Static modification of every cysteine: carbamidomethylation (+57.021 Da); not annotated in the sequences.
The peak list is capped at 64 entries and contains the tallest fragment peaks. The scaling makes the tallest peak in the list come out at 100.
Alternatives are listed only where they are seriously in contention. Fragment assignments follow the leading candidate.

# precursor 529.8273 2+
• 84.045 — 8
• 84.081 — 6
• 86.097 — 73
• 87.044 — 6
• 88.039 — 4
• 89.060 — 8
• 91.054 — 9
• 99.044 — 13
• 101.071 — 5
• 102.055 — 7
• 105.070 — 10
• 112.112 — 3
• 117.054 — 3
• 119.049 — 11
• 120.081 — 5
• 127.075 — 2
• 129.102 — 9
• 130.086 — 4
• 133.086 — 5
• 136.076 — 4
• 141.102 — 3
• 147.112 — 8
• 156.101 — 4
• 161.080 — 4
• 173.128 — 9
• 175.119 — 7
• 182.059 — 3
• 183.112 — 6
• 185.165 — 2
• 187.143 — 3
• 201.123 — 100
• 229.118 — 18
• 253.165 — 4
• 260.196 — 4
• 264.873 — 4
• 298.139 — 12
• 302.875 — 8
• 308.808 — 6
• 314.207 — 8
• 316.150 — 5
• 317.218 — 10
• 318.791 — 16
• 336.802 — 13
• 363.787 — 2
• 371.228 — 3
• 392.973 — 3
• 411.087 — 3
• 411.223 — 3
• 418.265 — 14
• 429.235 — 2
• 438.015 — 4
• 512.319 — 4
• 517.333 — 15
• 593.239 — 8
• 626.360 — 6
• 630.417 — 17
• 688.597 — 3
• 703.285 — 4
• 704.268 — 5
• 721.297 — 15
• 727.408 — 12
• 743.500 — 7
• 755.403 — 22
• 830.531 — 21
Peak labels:
147.11: y1 +K
260.20: y2 +L
317.22: y3 +G
418.27: y4 +T
517.33: y5 +V
630.42: y6 +I
743.50: y7 +L
830.53: y8 +S
229.12: b2 +DL
316.15: b3 +S
429.24: b4 +L
129.10: y1-H2O
130.09: y1-NH3
298.14: b3-H2O
411.22: b4-H2O
88.04: a1
201.12: a2
314.21: int(LSL)
371.23: int(IVTG)
84.08: Imm-K-NH3
86.10: Imm-L/I
Rank 1: DLSLIVTGLK
Assignment confidence: confident, 99%
Mods: none | Formula: C48H87N11O15 | Calculated monoisotopic mass: 1057.6383 Da | Mass error: +1.6 ppm | Matched intensity: 55% | Bond coverage: 8 of 9 | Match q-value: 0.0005 | Protein's organism: Mus musculus | Order not fixed by the main ion series: D1-L2

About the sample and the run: The sample material stems from Mus musculus. The sample: genotype: wild type; treatment: IgG control pull-down. The digesting enzyme was trypsin. Mass spectrometer Q Exactive, fragmentation HCD.